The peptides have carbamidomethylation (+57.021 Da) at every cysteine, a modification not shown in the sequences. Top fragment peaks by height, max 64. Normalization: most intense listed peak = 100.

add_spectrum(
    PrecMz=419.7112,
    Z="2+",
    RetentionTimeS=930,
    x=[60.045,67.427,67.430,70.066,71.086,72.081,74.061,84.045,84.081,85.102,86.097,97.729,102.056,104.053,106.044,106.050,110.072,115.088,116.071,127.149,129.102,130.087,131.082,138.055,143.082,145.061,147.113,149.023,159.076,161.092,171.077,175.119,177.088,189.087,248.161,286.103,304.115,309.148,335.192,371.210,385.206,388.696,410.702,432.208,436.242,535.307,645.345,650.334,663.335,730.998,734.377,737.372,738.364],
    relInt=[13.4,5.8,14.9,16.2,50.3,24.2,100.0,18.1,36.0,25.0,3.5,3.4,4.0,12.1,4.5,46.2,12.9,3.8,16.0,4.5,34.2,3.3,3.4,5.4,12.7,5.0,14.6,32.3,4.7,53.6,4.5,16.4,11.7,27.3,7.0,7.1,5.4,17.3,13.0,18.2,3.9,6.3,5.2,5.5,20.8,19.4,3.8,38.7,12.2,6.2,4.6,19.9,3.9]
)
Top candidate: TSDVTSTK - high
Modifications: none
Cleavages seen: 7 of 7
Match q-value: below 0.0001
Observed mass: 837.408 Da
Order not shown by the fragments: none
Peak identities:
147.113 → y_1
248.161 → y_2
335.192 → y_3
436.242 → y_4
535.307 → y_5
650.334 → y_6
737.372 → y_7
189.087 → b_2
304.115 → b_3
129.102 → y_1-18
130.087 → y_1-17
171.077 → b_2-18
286.103 → b_3-18
74.061 → a_1
161.092 → a_2
410.702 → prec-18^2
60.045 → S immonium
72.081 → V immonium
84.081 → K-17 immonium

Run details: Species: Homo sapiens. Sample conditions: strain: M9-ENL1; material: cell lysate; extract: neutravidin pull-down with biotinylated micheliolide probe. Protease: trypsin. Which instrument and fragmentation? Q Exactive Plus and HCD.